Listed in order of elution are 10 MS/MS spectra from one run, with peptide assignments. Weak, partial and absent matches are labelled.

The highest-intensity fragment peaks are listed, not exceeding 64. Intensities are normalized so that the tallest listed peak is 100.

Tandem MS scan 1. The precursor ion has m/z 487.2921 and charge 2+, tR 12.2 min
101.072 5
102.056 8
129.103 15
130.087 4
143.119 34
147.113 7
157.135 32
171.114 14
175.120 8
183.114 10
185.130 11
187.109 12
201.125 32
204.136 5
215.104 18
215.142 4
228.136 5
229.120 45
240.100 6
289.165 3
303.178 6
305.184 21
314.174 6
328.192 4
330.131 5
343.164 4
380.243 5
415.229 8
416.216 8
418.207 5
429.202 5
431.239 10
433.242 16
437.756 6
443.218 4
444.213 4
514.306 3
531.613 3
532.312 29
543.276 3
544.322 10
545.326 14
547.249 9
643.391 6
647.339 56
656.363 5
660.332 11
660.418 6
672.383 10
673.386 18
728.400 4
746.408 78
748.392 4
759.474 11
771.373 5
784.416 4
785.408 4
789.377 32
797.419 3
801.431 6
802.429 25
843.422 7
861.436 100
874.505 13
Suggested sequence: VDVQTGKVK
Assignment confidence: 85%
Alternatives: something else (15%)
Formula: C42H76N12O14; Error: +9.5 ppm
Explained peaks: 101.072 imm Q | 129.103 y1-H2O | 130.087 y1-NH3 | 147.113 y1 | 187.109 a2 | 215.104 b2 | 314.174 b3 | 380.243 y7^2 | 437.756 y8^2 | 543.276 b5 | 643.391 y6-NH3 | 660.418 y6 | 728.400 b7 | 759.474 y7 | 874.505 y8

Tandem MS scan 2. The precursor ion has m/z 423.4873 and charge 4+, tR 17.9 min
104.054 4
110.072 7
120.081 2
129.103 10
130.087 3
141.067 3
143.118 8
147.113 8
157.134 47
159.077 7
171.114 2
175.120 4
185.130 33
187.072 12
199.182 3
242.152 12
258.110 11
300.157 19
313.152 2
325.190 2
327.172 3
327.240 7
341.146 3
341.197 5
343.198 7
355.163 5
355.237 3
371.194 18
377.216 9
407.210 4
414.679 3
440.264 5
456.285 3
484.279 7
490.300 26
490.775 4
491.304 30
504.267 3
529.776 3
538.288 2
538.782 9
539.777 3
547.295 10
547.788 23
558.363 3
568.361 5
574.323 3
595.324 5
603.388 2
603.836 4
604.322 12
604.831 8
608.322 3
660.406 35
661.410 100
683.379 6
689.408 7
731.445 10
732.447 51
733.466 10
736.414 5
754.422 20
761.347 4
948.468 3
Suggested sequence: IADALLN(-17.03)SGVADKVGHK
Assignment confidence: 70%
Alternatives: something else (30%)
Explained peaks: 110.072 imm H | 129.103 y1-H2O | 130.087 y1-NH3 | 147.113 y1 | 157.134 a2 | 185.130 b2 | 258.110 ADA internal | 300.157 b3 | 341.146 N(-17.03)SGV internal | 341.197 y3 | 343.198 a4 | 355.163 LN(-17.03)SG internal | 371.194 b4 | 440.264 y4 | 456.285 a5 | 484.279 b5 | 538.782 y11-H2O^2 | 547.788 y11^2 | 568.361 y5 | 595.324 y12-H2O^2 | 604.322 y12^2 | 683.379 y6 | 736.414 y7-H2O | 754.422 y7

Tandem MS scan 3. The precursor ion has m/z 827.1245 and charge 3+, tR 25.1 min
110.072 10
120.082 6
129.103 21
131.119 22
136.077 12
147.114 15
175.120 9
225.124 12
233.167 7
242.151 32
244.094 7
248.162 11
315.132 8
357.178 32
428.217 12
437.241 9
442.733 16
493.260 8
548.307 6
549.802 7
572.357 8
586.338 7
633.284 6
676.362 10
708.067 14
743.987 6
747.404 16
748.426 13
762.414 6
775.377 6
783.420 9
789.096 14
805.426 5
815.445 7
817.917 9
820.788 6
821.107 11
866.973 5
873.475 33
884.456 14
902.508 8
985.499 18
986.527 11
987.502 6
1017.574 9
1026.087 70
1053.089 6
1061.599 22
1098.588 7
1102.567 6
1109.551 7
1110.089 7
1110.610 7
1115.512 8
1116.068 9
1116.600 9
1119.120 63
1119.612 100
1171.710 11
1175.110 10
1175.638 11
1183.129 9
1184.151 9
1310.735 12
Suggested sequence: IQDAPVYRPLNILTHAQTAQTK isolated at M+1
Assignment confidence: 99%
Formula: C110H180N32O33
Explained peaks: 110.072 imm H | 129.103 y1-H2O | 136.077 imm Y | 147.114 y1 | 225.124 b2-NH3 | 242.151 b2 | 244.094 QD internal | 248.162 y2 | 315.132 QDA internal | 357.178 b3 | 428.217 b4 | 442.733 y8^2 | 493.260 y9^2 | 548.307 y5 | 549.802 y10^2 | 676.362 y6 | 708.067 y19^3 | 747.404 y7 | 789.096 y21^3 | 820.788 p-H2O^3 | 821.107 p-NH3^3 | 884.456 y8 | 985.499 y9 | 1017.574 y18-NH3^2 | 1026.087 y18^2 | 1053.089 y19-NH3^2 | 1061.599 y19^2 | 1098.588 y10 | 1110.089 y20-H2O^2 | 1110.610 y20-NH3^2 | 1119.120 y20^2 | 1119.612 y20^2 iso1 | 1183.129 y21^2

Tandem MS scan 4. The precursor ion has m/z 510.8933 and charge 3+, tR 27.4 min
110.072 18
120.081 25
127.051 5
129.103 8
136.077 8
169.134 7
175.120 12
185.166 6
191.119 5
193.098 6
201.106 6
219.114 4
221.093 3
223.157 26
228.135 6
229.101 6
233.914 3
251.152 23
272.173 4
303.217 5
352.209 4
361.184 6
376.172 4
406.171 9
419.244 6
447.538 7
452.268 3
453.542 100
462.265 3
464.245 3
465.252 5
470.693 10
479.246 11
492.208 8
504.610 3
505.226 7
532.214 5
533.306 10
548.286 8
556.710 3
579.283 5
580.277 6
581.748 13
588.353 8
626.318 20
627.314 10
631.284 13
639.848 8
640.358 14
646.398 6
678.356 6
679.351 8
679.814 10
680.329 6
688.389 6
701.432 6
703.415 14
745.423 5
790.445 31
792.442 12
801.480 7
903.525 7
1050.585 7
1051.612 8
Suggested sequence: GDPVVFSQDEFPR, carrying a calcium ion in place of two protons (+37.947 Da) at an undetermined site
Assignment confidence: 40%
Alternatives: something else (60%)
Explained peaks: 120.081 imm F | 175.120 y1 | 272.173 y2 | 419.244 y3 | 453.542 y11^3 | 532.214 y8^2 | 548.286 y4 | 581.748 y9^2 | 631.284 y10^2 | 679.814 y11^2

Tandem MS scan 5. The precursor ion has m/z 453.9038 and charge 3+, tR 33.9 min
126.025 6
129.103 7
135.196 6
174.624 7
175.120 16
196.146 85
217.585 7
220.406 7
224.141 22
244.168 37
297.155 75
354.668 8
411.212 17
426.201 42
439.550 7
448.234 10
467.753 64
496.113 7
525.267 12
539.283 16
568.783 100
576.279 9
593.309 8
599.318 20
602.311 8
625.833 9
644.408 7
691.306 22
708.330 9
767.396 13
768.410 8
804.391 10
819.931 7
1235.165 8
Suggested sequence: no peptide assigned

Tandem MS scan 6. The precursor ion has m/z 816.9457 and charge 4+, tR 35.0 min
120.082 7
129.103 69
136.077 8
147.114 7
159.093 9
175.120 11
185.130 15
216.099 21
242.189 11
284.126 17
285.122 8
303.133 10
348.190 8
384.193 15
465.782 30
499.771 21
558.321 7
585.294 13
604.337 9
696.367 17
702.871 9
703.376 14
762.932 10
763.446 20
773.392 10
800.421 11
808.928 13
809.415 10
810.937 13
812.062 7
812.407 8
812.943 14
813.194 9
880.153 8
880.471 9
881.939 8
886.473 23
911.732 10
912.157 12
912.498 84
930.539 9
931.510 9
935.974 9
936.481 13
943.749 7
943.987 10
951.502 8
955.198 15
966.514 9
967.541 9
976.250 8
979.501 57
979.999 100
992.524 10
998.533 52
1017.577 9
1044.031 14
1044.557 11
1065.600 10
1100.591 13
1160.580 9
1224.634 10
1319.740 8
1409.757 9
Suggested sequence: SQSVKPPELVIKPVQN(+0.98)DMEVDIPEFLRR
Assignment confidence: 45%
Alternatives: SQSVKPPELVIKPVQ(+0.98)NDMEVDIPEFLRR (35%); SQSVKPPELVIKPVQNDMEVDIPEFLRR isolated at M+1 (5%); something else (15%)
Explained peaks (first sequence): 120.082 imm F | 175.120 y1 | 216.099 b2 | 285.122 b3-H2O | 303.133 b3 | 384.193 b4-H2O | 465.782 y7^2 | 696.367 y17^3 | 702.871 y11^2 | 703.376 y5-NH3 | 880.153 y22^3 | 881.939 y14^2 | 912.498 y23^3 | 930.539 y7 | 955.198 y24^3 | 966.514 b9 | 979.999 y16^2 | 1044.031 y17^2 | 1065.600 b10 | 1100.591 y18^2 | 1224.634 b22^2

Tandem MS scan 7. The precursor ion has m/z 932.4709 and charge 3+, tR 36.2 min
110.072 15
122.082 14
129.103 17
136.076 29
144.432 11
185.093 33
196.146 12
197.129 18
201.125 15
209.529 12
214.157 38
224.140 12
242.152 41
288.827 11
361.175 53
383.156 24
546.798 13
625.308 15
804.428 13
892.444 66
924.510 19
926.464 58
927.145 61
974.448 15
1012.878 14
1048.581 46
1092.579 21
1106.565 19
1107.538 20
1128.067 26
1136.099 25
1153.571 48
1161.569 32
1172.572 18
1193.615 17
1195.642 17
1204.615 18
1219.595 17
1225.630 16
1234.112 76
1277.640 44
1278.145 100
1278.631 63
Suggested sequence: QLSPDAGTRPNIYYIDVPVAEIPSGT with a sodium ion in place of a proton (+21.982 Da); the site is not settled
Assignment confidence: 40%
Alternatives: something else (60%)
Explained peaks: 136.076 imm Y | 214.157 a2 | 224.140 b2-H2O | 242.152 b2 | 361.175 y4 | 892.444 y9 | 926.464 b9 | 1128.067 y21^2 | 1161.569 b21^2 | 1219.595 y12 | 1234.112 y23^2 | 1277.640 y24^2 | 1278.145 y24^2 iso1

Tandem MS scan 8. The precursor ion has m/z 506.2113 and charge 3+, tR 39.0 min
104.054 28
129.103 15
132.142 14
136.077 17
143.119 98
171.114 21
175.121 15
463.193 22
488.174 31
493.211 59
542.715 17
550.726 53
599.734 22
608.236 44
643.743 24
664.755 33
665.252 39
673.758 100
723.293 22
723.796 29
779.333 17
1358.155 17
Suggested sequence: AVMDDLYEYFGR with a calcium ion in place of two protons (+37.947 Da) (unlocalised)
Assignment confidence: 90%
Explained peaks: 104.054 imm M | 136.077 imm Y | 143.119 a2 | 171.114 b2 | 175.121 y1 | 493.211 y7^2 | 550.726 y8^2 | 608.236 y9^2 | 664.755 y10-H2O^2 | 665.252 y10-NH3^2 | 673.758 y10^2 | 723.293 y11^2 | 723.796 y11^2 iso1

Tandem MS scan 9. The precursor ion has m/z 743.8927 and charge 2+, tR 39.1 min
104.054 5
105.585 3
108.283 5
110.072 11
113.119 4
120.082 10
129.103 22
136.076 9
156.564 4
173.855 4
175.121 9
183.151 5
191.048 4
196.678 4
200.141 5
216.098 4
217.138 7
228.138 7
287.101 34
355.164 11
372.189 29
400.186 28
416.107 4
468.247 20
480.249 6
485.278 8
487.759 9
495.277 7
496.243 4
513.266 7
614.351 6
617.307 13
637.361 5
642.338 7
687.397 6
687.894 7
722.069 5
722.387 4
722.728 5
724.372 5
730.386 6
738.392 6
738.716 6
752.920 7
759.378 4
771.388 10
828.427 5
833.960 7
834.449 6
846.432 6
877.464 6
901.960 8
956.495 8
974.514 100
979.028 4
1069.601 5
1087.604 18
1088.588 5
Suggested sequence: GDNLLPFLHFEGK
Assignment confidence: 99%
Formula: C70H103N17O19; Error: +6.2 ppm
Explained peaks: 110.072 imm H | 120.082 imm F | 129.103 y1-H2O | 287.101 b3 | 372.189 a4 | 400.186 b4 | 480.249 y4 | 485.278 a5 | 487.759 y8^2 | 495.277 PFLH internal | 496.243 b5-NH3 | 513.266 b5 | 617.307 y5 | 642.338 b11^2 | 730.386 y6 | 771.388 PFLHFE internal | 877.464 y7 | 956.495 y8-H2O | 974.514 y8 | 1069.601 y9-H2O | 1087.604 y9

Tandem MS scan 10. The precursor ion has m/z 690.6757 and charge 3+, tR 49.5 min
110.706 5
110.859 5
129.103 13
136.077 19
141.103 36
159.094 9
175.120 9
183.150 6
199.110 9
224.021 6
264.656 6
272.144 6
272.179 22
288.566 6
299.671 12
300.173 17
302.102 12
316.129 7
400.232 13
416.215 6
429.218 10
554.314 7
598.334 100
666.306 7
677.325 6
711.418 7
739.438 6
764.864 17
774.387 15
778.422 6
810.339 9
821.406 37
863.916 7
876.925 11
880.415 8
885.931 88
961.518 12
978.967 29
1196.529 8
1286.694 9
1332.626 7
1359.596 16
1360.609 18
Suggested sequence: IWELMDAIDSYIPTPQR, carrying a sodium ion in place of a proton (+21.982 Da) at an undetermined site
Assignment confidence: 90%
Explained peaks: 136.077 imm Y | 159.094 imm W | 175.120 y1 | 199.110 PT internal | 272.179 a2 | 299.671 y5^2 | 300.173 b2 | 316.129 WE internal | 400.232 y3 | 429.218 b3 | 598.334 y5 | 711.418 y6 | 764.864 y13^2 | 821.406 y14^2 | 876.925 y15-H2O^2 | 885.931 y15^2 | 961.518 y8 | 978.967 y16^2 | 1196.529 b10 | 1359.596 b11 | 1360.609 b11 iso1

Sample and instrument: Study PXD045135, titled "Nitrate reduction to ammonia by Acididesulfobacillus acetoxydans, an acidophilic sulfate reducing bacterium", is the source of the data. The origin of the sample is Acididesulfobacillus acetoxydans. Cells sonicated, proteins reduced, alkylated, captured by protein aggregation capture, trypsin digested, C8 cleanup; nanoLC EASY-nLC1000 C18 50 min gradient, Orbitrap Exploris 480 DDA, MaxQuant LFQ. The proteins underwent trypsin digestion. For these measurements the instrument was Orbitrap Exploris 480 and fragmentation was done by HCD.